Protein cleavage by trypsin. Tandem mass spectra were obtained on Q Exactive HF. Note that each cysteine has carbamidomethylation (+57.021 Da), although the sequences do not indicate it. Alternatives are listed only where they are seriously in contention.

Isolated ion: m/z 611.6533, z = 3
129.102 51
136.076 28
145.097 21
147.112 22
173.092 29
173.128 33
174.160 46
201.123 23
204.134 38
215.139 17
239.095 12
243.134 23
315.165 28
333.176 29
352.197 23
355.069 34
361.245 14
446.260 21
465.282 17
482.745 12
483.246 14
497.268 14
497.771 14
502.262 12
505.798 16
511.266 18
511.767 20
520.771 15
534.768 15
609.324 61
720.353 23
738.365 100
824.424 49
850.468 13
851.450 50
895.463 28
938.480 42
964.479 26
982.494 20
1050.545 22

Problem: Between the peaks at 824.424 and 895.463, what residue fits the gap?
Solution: The match is alanine (A): gap 71.039, residue mass 71.037.

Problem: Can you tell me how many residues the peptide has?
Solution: The peptide has 18 residues.

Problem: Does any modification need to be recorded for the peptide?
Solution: None to report.

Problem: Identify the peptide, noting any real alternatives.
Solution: LTHISTGGGASLEYLEGK
Estimated confidence: very high, 99%

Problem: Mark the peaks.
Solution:
- y1-18, 129.102
- immonium Y, 136.076
- y1, 147.112
- IS-28 internal, 173.128
- IS internal, 201.123
- y2, 204.134
- b2, 215.139
- LE internal, 243.134
- y3-18, 315.165
- y3, 333.176
- b3, 352.197
- y4, 446.260
- b4, 465.282
- b11-18^2, 482.745
- b11-18^2 iso1, 483.246
- y5, 609.324
- y6-18, 720.353
- y6, 738.365
- b9, 824.424
- y7, 851.450
- b10, 895.463
- y8, 938.480
- b11-18, 964.479
- b11, 982.494

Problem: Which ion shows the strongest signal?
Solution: The ion observed at m/z 738.365 is y6. It represents the last 6 residues (EYLEGK), charge 1+.

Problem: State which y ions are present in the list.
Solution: y1, y2, y3, y4, y5, y6, y7 and y8.

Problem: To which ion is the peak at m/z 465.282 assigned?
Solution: The peak at m/z 465.282 belongs to b4, i.e. the first 4 residues (LTHI), charge 1+.

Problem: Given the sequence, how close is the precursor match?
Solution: +3.5 ppm, based on a calculated m/z of 611.6511.